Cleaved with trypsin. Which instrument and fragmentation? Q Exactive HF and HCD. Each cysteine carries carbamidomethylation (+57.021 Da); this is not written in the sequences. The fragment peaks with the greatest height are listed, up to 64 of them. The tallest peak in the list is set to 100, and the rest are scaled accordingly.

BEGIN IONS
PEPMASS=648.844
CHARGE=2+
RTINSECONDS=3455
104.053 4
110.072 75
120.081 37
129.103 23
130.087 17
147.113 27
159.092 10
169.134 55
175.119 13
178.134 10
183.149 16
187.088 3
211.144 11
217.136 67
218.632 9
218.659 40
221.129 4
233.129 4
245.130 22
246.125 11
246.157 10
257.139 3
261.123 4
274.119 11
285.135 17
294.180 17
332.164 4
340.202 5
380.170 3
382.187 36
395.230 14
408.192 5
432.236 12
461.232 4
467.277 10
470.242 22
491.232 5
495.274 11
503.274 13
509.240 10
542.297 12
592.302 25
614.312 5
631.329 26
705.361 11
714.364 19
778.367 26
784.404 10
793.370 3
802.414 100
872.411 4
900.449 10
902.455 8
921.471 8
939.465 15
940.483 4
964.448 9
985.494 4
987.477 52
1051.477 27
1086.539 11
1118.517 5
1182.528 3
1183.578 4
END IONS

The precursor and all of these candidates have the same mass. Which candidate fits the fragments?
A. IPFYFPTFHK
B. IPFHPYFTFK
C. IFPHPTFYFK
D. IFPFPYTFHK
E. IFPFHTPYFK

Option B.

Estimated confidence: 99%
Fragment matches: 110.072 immonium H, 120.081 immonium F, 129.103 y1-H2O, 130.087 y1-NH3, 147.113 y1, 183.149 a2, 211.144 b2, 233.129 internal-PY-CO, 257.139 internal-FH-CO, 261.123 internal-PY, 285.135 internal-FH, 294.180 y2, 340.202 b3-H2O, 382.187 internal-PFH, 395.230 y3, 408.192 internal-PYF, 461.232 y7-H2O²⁺, 467.277 a4, 470.242 y7²⁺, 495.274 b4, 509.240 internal-PYFT, 542.297 y4, 592.302 y9²⁺, 705.361 y5, 784.404 y6-H2O, 802.414 y6, 902.455 b7, 921.471 y7-H2O, 939.465 y7, 985.494 b8-H2O, 1086.539 y8, 1183.578 y9
Looks chimeric with: IMSWM(+15.99)QAWAR/2 at m/z 648.31, with 175.119 y1, 245.130 b2, 246.157 y2, 332.164 b3, 432.236 y3, 503.274 y4, 631.329 y5, 778.367 y6, 964.448 y7, 1051.477 y8